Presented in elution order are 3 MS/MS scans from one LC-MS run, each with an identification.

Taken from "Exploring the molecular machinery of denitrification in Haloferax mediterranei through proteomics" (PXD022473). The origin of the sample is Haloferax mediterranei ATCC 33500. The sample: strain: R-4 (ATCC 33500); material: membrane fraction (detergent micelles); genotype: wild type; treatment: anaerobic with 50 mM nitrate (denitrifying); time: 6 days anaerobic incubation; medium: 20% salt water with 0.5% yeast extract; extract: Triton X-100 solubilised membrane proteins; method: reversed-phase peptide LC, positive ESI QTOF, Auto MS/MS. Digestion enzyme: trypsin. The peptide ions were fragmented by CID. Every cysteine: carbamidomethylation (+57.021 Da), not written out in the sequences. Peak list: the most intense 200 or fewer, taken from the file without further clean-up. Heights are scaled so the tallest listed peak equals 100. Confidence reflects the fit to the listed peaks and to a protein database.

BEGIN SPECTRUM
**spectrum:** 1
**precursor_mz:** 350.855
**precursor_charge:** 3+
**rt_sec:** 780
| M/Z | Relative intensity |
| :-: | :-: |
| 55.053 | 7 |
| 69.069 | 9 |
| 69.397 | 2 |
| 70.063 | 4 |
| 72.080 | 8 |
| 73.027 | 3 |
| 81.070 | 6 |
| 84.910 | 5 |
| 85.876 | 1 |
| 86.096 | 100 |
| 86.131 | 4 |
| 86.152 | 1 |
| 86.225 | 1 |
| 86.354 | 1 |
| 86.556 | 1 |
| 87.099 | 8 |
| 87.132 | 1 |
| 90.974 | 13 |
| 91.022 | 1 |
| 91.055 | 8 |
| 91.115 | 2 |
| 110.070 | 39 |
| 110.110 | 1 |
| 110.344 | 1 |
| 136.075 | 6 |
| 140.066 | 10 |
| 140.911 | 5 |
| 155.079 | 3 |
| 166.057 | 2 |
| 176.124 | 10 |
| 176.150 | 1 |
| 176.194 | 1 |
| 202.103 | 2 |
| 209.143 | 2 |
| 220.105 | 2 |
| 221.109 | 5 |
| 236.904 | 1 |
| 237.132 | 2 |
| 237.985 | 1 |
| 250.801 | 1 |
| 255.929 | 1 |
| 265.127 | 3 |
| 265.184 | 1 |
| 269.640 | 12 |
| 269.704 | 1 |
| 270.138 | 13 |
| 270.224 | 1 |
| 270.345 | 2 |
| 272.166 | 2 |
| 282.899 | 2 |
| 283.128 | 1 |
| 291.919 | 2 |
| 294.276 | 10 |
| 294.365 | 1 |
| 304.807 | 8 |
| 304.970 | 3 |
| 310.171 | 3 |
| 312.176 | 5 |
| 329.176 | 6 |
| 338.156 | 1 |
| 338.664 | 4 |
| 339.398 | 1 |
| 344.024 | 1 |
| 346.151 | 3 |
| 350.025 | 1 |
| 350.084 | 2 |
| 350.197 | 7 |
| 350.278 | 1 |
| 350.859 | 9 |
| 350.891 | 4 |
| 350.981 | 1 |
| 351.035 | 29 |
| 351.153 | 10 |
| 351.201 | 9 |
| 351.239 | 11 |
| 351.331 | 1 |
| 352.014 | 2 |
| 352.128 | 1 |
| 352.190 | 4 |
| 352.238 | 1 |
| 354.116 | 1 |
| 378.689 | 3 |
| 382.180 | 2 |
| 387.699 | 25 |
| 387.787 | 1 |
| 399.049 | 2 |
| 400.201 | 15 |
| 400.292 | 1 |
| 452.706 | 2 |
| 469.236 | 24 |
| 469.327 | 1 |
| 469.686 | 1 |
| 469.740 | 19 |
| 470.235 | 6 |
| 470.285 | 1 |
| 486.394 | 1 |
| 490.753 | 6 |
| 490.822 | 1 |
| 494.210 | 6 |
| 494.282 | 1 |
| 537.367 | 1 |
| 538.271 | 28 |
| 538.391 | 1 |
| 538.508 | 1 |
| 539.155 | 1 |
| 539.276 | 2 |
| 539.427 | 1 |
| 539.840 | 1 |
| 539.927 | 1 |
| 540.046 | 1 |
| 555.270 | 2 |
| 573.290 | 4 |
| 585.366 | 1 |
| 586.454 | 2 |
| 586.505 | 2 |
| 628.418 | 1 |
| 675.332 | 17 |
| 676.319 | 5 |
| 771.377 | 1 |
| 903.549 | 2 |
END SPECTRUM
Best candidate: IYVHPEHR
Confidence in the match: firm, 98%
Share of listed intensity explained: 45%
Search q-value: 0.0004
Fragment annotation:
* 70.063 = immonium P
* 72.080 = immonium V
* 86.096 = immonium L/I
* 110.070 = immonium H
* 136.075 = immonium Y
* 237.132 = int VH
* 269.640 = y4++
* 312.176 = y2
* 387.699 = y6++
* 469.236 = y7++
* 469.740 = y7++ isotope
* 538.271 = y4
* 675.332 = y5

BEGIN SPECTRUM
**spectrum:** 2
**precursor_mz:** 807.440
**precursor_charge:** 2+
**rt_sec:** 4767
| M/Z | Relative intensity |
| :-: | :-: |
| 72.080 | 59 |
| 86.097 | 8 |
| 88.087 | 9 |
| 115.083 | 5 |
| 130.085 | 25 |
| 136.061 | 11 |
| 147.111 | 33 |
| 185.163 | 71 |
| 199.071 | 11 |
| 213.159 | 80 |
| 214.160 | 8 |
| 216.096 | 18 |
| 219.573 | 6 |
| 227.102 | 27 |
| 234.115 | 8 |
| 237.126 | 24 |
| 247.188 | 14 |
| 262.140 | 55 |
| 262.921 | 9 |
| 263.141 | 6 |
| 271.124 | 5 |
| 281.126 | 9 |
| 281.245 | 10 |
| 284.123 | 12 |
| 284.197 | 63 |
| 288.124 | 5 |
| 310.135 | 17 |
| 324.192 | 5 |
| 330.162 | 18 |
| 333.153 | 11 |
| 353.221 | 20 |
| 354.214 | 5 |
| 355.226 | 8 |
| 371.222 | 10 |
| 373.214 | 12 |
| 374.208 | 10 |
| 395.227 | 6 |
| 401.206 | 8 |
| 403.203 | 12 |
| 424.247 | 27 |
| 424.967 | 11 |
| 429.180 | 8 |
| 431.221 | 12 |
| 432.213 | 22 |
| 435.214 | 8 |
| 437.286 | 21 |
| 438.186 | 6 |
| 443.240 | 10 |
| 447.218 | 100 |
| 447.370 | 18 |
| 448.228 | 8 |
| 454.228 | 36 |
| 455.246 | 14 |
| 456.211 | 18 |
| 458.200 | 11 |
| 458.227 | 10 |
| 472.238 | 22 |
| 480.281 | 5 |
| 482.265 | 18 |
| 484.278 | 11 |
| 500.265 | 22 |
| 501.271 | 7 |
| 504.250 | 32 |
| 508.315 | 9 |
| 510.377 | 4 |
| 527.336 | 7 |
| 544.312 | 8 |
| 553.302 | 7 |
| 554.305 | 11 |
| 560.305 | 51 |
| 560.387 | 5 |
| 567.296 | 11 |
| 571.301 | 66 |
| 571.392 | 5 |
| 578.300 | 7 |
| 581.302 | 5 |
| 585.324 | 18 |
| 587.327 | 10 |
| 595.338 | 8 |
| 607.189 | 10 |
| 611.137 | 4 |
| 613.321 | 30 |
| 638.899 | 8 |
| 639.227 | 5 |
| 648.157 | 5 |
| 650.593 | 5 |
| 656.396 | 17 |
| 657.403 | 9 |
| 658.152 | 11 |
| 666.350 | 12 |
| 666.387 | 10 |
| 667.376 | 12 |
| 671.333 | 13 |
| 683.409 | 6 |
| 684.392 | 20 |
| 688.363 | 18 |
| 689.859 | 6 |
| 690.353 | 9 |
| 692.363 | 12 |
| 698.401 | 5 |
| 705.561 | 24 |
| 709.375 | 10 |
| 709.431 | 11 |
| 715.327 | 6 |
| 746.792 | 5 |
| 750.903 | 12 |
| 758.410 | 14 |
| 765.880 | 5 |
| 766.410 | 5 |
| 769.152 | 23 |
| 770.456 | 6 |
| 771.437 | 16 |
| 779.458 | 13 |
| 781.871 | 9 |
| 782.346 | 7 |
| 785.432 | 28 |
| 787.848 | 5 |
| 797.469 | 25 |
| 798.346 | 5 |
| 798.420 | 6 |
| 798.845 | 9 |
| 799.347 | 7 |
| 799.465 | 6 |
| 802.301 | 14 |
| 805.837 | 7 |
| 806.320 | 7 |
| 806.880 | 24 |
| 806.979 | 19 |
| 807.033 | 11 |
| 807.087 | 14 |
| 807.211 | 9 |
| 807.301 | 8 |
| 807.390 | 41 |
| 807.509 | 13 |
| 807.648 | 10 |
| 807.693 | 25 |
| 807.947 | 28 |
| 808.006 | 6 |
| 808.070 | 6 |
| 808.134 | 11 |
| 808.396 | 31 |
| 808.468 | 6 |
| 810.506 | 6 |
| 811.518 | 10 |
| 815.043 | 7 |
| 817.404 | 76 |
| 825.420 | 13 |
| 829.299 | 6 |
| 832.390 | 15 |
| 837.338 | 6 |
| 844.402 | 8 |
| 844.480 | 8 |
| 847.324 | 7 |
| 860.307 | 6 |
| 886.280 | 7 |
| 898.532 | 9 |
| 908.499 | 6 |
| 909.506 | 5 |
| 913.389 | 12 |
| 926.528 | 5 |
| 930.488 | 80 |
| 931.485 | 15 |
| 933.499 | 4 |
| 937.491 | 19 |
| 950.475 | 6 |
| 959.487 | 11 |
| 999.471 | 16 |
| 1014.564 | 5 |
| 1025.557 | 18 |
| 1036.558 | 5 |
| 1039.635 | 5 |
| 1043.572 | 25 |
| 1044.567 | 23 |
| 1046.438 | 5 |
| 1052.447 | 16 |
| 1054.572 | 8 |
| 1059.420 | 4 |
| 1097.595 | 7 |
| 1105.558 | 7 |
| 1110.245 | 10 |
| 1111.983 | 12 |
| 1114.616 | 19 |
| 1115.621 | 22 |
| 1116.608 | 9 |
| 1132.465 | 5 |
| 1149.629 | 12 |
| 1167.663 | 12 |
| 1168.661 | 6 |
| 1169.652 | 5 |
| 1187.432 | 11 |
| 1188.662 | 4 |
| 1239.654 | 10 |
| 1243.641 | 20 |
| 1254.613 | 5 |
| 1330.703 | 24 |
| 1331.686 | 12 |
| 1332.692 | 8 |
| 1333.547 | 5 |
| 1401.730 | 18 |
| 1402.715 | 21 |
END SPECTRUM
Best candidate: VLASEALLEQIGQDK
Confidence in the match: firm, 99%
Share of listed intensity explained: 44%
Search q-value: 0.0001
Fragment annotation:
* 72.080 = immonium V
* 86.097 = immonium L/I
* 130.085 = y1-NH3
* 147.111 = y1
* 185.163 = a2
* 213.159 = b2
* 262.140 = y2
* 263.141 = y2 isotope
* 284.197 = b3
* 353.221 = b4-H2O
* 371.222 = b4
* 447.218 = y4
* 482.265 = b5-H2O
* 484.278 = int LLEQ
* 500.265 = b5
* 501.271 = b5 isotope
* 553.302 = b6-H2O
* 560.305 = y5
* 571.301 = b6
* 613.321 = y11-H2O++
* 656.396 = a7
* 657.403 = a7 isotope
* 666.387 = b7-H2O
* 671.333 = y6-NH3
* 684.392 = b7
* 688.363 = y6
* 692.363 = y13-H2O++
* 779.458 = b8-H2O
* 797.469 = b8
* 798.420 = p-H2O++
* 817.404 = y7
* 908.499 = b9-H2O
* 909.506 = b9-H2O isotope
* 926.528 = b9
* 930.488 = y8
* 931.485 = y8 isotope
* 1025.557 = y9-H2O
* 1036.558 = b10-H2O
* 1043.572 = y9
* 1044.567 = y9 isotope
* 1054.572 = b10
* 1097.595 = y10-NH3
* 1114.616 = y10
* 1115.621 = y10 isotope
* 1149.629 = b11-H2O
* 1167.663 = b11
* 1168.661 = b11 isotope
* 1243.641 = y11
* 1330.703 = y12
* 1401.730 = y13

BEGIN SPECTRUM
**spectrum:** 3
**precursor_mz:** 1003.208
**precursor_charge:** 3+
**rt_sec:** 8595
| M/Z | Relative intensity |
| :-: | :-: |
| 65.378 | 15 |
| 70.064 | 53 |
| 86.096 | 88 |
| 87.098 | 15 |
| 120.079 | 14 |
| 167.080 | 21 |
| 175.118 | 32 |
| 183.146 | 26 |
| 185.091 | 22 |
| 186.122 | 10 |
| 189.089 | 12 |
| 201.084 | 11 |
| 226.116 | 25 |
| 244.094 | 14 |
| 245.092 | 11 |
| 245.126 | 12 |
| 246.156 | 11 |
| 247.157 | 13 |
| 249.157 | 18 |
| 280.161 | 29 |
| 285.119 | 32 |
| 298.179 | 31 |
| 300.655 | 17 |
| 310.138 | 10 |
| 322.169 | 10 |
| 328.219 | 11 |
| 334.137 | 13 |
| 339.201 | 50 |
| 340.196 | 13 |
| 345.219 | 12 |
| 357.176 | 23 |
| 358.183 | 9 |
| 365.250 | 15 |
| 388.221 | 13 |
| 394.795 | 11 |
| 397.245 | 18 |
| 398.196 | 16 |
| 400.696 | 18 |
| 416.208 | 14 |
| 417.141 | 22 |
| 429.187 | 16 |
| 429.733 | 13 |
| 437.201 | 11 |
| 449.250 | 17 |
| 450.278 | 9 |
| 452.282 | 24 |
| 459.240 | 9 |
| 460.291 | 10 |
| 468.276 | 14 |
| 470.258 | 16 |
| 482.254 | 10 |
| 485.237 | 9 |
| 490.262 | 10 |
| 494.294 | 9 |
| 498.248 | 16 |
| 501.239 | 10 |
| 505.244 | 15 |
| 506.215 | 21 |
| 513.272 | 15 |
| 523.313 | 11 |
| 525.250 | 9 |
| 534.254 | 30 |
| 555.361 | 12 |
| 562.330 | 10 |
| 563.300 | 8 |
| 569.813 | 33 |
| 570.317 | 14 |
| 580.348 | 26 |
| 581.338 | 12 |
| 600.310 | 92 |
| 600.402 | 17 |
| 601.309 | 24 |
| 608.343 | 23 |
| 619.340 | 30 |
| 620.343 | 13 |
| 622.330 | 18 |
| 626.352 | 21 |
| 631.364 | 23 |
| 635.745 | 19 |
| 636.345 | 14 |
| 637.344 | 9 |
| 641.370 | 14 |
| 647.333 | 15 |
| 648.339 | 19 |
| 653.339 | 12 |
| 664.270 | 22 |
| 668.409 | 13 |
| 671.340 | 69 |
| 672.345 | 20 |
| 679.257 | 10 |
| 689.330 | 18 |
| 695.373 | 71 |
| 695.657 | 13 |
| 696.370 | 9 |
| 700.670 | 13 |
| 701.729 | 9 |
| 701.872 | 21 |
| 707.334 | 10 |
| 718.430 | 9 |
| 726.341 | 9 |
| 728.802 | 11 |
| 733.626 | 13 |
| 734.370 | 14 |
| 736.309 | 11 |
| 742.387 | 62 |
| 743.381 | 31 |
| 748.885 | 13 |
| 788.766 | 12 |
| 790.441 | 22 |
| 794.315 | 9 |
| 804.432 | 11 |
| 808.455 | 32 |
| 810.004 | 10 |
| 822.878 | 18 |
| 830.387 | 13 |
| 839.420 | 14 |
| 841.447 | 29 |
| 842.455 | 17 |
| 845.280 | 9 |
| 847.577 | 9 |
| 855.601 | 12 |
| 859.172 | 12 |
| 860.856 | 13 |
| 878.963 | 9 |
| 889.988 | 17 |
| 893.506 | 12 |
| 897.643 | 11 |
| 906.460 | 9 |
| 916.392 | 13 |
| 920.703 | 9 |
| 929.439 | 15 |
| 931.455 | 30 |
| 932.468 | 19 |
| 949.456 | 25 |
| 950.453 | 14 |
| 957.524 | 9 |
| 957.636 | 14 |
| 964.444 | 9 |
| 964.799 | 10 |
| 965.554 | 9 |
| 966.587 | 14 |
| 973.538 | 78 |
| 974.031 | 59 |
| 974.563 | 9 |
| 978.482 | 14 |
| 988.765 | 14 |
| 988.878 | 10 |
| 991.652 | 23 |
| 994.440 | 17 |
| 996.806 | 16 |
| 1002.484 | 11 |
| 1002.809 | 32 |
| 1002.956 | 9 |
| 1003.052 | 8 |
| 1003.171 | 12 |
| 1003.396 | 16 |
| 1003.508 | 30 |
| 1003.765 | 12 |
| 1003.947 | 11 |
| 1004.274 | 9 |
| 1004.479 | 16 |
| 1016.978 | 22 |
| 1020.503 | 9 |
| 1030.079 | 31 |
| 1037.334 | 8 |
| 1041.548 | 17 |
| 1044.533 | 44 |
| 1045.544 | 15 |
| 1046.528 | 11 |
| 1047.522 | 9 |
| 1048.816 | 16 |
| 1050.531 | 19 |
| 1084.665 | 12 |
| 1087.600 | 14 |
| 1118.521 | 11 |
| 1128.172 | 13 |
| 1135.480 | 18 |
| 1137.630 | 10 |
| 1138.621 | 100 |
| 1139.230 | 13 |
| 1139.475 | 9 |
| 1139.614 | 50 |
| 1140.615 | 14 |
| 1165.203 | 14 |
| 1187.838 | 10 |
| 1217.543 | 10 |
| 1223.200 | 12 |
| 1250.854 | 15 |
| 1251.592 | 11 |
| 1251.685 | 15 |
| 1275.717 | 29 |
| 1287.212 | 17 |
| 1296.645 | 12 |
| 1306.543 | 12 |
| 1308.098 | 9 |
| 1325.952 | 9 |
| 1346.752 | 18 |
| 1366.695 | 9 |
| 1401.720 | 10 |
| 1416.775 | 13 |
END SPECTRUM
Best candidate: (pyro)-QLPDPLSNTIPQLLQDLPSLVAAPEQAR
Confidence in the match: good, 90%
Share of listed intensity explained: 39%
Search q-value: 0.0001
Fragment annotation:
* 70.064 = immonium P
* 86.096 = immonium L/I
* 87.098 = immonium L/I isotope
* 175.118 = y1
* 246.156 = y2
* 300.655 = y5++
* 310.138 = int PDP
* 322.169 = b3
* 339.201 = int IPQ
* 357.176 = int LQD
* 358.183 = int LQD isotope
* 397.245 = int PSLV
* 437.201 = b4
* 470.258 = int LLQD
* 485.237 = y4-H2O
* 534.254 = b5
* 569.813 = y11++
* 570.317 = y11++ isotope
* 600.310 = y5
* 601.309 = y5 isotope
* 619.340 = a6
* 620.343 = a6 isotope
* 626.352 = y12++
* 647.333 = b6
* 653.339 = y6-H2O
* 671.340 = y6
* 672.345 = y6 isotope
* 695.373 = int PQLLQD
* 696.370 = int PQLLQD isotope
* 734.370 = b7
* 742.387 = y7
* 804.432 = y15++
* 830.387 = b8-H2O
* 841.447 = y8
* 842.455 = y8 isotope
* 931.455 = b9-H2O
* 949.456 = b9
* 950.453 = b9 isotope
* 973.538 = y18++
* 974.031 = y18++ isotope
* 1030.079 = y19++
* 1041.548 = y10
* 1044.533 = b10-H2O
* 1045.544 = b10-H2O isotope
* 1137.630 = y21++
* 1138.621 = y11
* 1251.685 = y12